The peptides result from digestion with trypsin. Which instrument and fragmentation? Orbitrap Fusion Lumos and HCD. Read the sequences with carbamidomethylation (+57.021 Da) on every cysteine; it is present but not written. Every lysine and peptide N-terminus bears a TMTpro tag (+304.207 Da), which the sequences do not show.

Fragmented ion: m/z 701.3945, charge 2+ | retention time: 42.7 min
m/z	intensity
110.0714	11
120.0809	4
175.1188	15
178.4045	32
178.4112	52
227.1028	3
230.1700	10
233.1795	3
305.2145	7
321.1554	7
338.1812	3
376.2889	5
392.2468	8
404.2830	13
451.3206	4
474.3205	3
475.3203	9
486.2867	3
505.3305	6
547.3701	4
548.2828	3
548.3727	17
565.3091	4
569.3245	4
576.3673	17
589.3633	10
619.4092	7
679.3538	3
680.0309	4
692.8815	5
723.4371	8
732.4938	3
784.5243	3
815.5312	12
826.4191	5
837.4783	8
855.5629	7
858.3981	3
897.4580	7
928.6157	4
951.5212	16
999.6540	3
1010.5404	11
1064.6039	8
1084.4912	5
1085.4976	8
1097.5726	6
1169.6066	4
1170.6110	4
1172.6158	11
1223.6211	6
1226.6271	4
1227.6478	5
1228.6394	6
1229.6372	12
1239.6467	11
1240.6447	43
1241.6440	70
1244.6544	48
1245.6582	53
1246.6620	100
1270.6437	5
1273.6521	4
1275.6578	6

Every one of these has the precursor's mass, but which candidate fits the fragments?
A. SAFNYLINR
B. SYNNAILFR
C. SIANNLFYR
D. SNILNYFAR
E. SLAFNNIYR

The answer is SLAFNNIYR, option E. Matched b and y fragment ions: 4 for A, 4 for B, 10 for C, 4 for D and 14 for E.

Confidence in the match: confident, 99%
Fragment ions: 576.3673 [b3], 548.3727 [a3], 951.5212 [b6], 175.1188 [y1], 1010.5404 [y8], 392.2468 [b1], 837.4783 [b5], 1064.6039 [b7], 723.4371 [b4], 321.1554 [y2-NH3], 305.2145 [tag ion], 897.4580 [y7], 505.3305 [b2], 826.4191 [y6], 692.8815 [precursor-NH3++], 120.0809 [imm(F)], 565.3091 [y4], 679.3538 [y5], 338.1812 [y2], 548.2828 [y4-NH3]